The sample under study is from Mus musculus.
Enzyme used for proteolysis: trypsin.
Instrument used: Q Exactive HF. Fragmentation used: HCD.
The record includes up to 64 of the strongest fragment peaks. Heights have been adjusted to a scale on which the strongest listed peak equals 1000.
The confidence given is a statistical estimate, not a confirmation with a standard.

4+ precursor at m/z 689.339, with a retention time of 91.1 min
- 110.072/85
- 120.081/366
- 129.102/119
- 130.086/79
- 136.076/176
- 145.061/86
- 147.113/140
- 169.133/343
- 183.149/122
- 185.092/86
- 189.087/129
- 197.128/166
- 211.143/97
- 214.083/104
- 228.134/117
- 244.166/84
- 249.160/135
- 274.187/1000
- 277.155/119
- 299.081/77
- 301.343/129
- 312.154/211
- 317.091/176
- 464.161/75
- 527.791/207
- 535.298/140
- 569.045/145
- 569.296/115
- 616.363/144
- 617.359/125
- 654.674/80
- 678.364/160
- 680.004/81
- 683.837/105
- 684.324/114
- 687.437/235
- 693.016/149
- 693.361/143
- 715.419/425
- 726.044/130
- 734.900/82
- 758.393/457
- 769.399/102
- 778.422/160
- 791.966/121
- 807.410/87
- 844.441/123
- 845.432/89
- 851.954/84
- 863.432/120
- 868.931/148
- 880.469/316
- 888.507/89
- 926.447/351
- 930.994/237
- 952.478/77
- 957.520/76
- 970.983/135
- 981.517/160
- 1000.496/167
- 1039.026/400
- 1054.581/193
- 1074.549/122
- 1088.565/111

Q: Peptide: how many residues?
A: The peptide is 26 residues long.

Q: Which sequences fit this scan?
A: GSSCFPVDTTGFSLHSAIYAARPDVR (firm)

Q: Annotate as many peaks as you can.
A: 110.072: imm(H); 120.081: imm(F); 136.076: imm(Y); 145.061: b2+; 169.133: int(PV-CO); 197.128: int(PV); 214.083: b3-H2O+; 249.160: int(IY-CO); 274.187: y2+; 277.155: int(IY); 312.154: int(PVD); 317.091: b4-H2O+; 464.161: b5-H2O+; 654.674: y18+++; 678.364: y12++; 693.016: y19+++; 726.044: y20+++; 734.900: y13++; 758.393: y21+++; 778.422: y14++; 807.410: y22+++; 851.954: y15++; 880.469: y16++; 930.994: y17++; 981.517: y18++; 1039.026: y19++; 1088.565: y20++

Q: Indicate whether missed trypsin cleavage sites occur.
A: None present.